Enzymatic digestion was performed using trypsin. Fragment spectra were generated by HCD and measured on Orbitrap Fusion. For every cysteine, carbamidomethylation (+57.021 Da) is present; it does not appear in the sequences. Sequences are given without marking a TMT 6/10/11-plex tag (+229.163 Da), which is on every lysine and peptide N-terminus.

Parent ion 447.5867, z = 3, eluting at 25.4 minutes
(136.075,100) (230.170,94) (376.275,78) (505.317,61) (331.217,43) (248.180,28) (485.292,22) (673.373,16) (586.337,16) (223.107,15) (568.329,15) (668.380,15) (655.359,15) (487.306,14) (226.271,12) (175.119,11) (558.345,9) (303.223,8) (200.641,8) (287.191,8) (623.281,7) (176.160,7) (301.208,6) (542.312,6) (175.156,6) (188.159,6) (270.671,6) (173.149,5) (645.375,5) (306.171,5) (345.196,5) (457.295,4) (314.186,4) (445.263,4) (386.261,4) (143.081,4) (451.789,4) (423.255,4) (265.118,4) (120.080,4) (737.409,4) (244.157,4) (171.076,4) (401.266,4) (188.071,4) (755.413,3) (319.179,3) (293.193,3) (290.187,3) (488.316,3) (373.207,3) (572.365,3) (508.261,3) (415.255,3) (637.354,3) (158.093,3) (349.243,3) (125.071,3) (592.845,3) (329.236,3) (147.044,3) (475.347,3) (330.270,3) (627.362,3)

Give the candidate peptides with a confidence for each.
TPGTSYEK (confident)

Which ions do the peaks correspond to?
- 376.28: y1
- 505.32: y2
- 668.38: y3
- 755.41: y4
- 331.22: b1
- 485.29: b3
- 586.34: b4
- 673.37: b5
- 487.31: y2-18
- 244.16: y2-18^2
- 737.41: y4-18
- 568.33: b4-18
- 655.36: b5-18
- 303.22: a1
- 457.30: a3
- 558.35: a4
- 645.38: a5
- 136.08: imm. Y
- 230.17: cleaved tag